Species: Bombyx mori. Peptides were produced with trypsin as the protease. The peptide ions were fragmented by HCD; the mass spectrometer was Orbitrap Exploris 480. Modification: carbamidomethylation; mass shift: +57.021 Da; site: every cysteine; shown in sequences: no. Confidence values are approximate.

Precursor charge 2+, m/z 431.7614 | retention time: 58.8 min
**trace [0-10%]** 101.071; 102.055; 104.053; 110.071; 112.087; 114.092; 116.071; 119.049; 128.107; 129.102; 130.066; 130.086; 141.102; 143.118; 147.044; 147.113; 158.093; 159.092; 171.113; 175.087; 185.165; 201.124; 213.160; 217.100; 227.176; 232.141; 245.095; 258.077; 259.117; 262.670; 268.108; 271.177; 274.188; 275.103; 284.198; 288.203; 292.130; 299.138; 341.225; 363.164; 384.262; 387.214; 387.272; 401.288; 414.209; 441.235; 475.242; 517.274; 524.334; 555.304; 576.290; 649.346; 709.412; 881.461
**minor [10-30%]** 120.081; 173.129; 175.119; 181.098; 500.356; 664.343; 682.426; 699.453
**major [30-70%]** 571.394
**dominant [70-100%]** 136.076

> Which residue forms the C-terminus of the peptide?
R = arginine.

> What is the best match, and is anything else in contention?
YQAVLLR, 0.99

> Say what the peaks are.
101.071 = immonium Q; 112.087 = immonium R-NH3; 136.076 = immonium Y; 143.118 = internal AV-CO; 158.093 = y1-NH3; 171.113 = internal AV; 175.119 = y1; 185.165 = internal VL-CO; 213.160 = internal VL; 227.176 = internal LL; 271.177 = y2-NH3; 275.103 = b2-NH3; 284.198 = internal AVL; 288.203 = y2; 292.130 = b2; 363.164 = b3; 384.262 = y3-NH3; 401.288 = y3; 500.356 = y4; 571.394 = y5; 682.426 = y6-NH3; 699.453 = y6

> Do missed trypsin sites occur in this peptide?
Count: 0.